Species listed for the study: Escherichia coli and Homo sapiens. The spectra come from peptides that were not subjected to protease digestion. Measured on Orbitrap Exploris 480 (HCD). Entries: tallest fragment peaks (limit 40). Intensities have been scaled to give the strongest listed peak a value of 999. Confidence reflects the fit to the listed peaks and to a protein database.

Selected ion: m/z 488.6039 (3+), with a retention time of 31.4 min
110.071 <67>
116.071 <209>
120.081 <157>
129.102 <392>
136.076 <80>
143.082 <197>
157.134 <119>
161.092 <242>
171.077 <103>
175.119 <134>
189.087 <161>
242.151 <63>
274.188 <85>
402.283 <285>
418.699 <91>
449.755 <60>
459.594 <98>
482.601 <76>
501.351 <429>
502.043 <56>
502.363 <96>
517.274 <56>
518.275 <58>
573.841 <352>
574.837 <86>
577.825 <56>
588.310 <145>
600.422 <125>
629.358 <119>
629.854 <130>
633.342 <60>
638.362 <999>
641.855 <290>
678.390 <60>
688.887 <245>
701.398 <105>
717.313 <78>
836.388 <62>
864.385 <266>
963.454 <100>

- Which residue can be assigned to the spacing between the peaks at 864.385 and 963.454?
  Here the gap is 99.069, a match for valine (V) with its residue mass of 99.068.

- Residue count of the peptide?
  13 residues long.

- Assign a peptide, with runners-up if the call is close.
  STEGREGFVVKVR, very strong

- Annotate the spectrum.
  - Imm-F, 120.081
- a2, 161.092
- b2-H2O, 171.077
- y1, 175.119
- b2, 189.087
- y2, 274.188
- y3, 402.283
- y12(3+), 459.594
- prec-H2O(3+), 482.601
- y4, 501.351
- y10(2+), 573.841
- y5, 600.422
- y11-H2O(2+), 629.358
- y11-NH3(2+), 629.854
- y11(2+), 638.362
- y12(2+), 688.887
- b7, 717.313
- a8, 836.388
- b8, 864.385
- b9, 963.454